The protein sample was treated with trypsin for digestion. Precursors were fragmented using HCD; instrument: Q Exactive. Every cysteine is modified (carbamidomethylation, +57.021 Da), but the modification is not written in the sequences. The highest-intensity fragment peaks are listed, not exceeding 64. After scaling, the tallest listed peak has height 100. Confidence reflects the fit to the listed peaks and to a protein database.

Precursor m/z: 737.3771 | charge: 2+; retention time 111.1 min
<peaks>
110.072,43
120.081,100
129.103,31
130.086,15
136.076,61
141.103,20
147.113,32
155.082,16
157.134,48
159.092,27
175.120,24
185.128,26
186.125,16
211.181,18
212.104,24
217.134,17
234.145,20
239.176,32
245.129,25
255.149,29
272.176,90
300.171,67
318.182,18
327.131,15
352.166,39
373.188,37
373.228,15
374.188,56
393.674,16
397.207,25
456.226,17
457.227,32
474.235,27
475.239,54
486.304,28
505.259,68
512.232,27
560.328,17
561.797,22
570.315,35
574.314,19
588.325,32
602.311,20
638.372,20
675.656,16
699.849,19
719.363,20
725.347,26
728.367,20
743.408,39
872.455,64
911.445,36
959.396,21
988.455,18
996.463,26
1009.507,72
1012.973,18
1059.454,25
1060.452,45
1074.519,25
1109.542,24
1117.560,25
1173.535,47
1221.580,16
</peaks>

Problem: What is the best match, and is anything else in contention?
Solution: FGFLHEQELPTR [0.99]

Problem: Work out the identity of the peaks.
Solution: 110.07: imm. H, 120.08: imm. F, 175.12: y1+, 318.18: int(GFL), 352.17: b3+, 486.30: y4+, 505.26: y8++, 561.80: y9++, 574.31: a5+, 602.31: b5+, 728.37: precursor-H2O++, 743.41: y6+, 872.46: y7+, 988.46: b8+, 1009.51: y8+